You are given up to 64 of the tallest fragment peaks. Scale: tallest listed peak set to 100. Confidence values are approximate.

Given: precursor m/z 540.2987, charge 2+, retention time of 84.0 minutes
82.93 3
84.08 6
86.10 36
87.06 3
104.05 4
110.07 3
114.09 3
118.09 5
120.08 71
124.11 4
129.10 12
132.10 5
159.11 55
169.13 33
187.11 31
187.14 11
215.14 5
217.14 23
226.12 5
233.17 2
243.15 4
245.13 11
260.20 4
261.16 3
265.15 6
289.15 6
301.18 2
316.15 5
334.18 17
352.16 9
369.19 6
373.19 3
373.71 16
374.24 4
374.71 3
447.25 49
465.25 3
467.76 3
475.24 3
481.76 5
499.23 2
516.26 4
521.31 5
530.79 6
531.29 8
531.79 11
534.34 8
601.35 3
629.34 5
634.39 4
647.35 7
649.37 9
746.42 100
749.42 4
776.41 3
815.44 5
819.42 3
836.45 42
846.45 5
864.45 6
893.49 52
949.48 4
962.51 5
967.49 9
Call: SVFPDRIFV 99%
Modified residues: none | Monoisotopic mass: 1078.5811 Da | Precursor mass error: +1.6 ppm | Share of listed intensity explained: 64% | Cleavages seen: 6 of 8 | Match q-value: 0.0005 | Observed mass: 1078.583 Da | Stretches of unproven order: S1-V2, R6-I7
Assigned peaks: 86.10 imm. L/I, 118.09 y1, 120.08 imm. F, 159.11 a2, 187.11 b2, 233.17 int IF-CO, 261.16 int IF, 265.15 y2, 334.18 b3, 369.19 int PDR, 373.71 y6²⁺, 447.25 y7²⁺, 481.76 b8²⁺, 516.26 int FPDR, 531.29 precursor-H2O²⁺, 531.79 precursor-NH3²⁺, 534.34 y4, 629.34 int PDRIF, 649.37 y5, 746.42 y6, 815.44 b7, 893.49 y7, 962.51 b8
Looks chimeric with: LMSDLFNKL [z=2] - 132.10 y1, 245.13 b2, 260.20 y2, 374.24 y3, 521.31 y4, 634.39 y5, 749.42 y6, 836.45 y7, 949.48 b8, 967.49 y8

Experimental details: The sample material stems from Homo sapiens. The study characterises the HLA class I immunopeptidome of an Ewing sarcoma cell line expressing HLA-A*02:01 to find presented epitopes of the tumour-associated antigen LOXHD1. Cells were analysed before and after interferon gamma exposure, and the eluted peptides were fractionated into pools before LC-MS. Sample conditions: run type: fraction series; strain: SK-N-MC expressing HLA-A*02:01; material: cells; health: Ewing sarcoma; treatment: interferon gamma; dose: 100 IU/mL; time: 24 h; extract: HLA class I peptides (bb7.2 immunoprecipitation); fraction: 1. The samples were not digested with a protease. Spectra were acquired by HCD fragmentation; the instrument was Orbitrap Fusion.